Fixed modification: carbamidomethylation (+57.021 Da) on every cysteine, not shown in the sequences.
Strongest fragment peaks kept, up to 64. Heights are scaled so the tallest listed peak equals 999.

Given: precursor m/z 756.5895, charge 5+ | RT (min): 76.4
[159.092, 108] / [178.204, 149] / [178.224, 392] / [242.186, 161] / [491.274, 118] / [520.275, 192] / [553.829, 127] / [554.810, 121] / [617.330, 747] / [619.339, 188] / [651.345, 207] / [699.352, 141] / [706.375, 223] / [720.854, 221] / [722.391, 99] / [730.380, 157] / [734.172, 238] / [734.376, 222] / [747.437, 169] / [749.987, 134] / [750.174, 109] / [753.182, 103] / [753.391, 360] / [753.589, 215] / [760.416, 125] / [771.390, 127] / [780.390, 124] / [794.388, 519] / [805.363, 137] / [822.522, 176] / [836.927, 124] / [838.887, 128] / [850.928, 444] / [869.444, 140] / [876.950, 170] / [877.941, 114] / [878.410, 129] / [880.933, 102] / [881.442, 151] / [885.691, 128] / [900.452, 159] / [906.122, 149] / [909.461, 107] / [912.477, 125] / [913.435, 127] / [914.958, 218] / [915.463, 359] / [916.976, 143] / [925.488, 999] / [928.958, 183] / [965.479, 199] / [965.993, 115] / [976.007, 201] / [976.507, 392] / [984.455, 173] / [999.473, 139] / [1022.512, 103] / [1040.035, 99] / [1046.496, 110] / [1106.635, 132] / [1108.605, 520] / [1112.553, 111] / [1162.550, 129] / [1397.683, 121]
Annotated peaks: y5 = 520.275, y6 +V = 619.339, y7 +S = 706.375, y8 +Y = 869.444, y9 +D = 984.455, y10 +K = 1112.553, y13 +VAD = 1397.683, y13++ = 699.352, y15++ +K(gg)I = 876.950, y16++ +P = 925.488, y16+++ = 617.330, y17++ +T = 976.007, y18++ +Q = 1040.035, b2 +LK = 242.186, b7 = 805.363, b9 +LQ = 1046.496, b13++ = 720.854, b14++ +F = 794.388, b15++ +L = 850.928, b16++ +Q = 914.958, b17++ +T = 965.479, y16-NH3++ = 916.976, prec-NH3^5 = 753.182, b16++ M+1 = 915.463, y17++ M+1 = 976.507
Candidates, best first:
#1 LKGEMMDLQHGSLFLQTPK(gg)IVADKDYSVTANSK - 0.99
PTMs: a diglycine remnant of ubiquitin on K19
Formula: C165H268N44O53S2
Bonds covered: 16 of 32
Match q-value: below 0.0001
Protein: L-lactate dehydrogenase B chain (LDHB, P07195)
Species: Homo sapiens
Measured neutral mass: 3777.911 Da
Order not fixed by the main ion series: L1-K2, G3-D7, L8-Q9, H10-L13, K19-I20, V21-D23, T29-K33

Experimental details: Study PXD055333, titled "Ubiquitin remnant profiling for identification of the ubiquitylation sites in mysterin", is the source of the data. This sample is of Homo sapiens origin. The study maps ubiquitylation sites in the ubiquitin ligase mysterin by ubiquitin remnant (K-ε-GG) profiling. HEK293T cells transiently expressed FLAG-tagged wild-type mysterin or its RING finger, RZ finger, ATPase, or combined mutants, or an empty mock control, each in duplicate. Sample conditions: strain: HEK293T; material: cells; genotype: mysterin wild type overexpression; extract: K-ε-GG ubiquitin remnant peptide enrichment. The protease here was trypsin. Mass spectrometer Orbitrap Fusion Lumos, fragmentation HCD.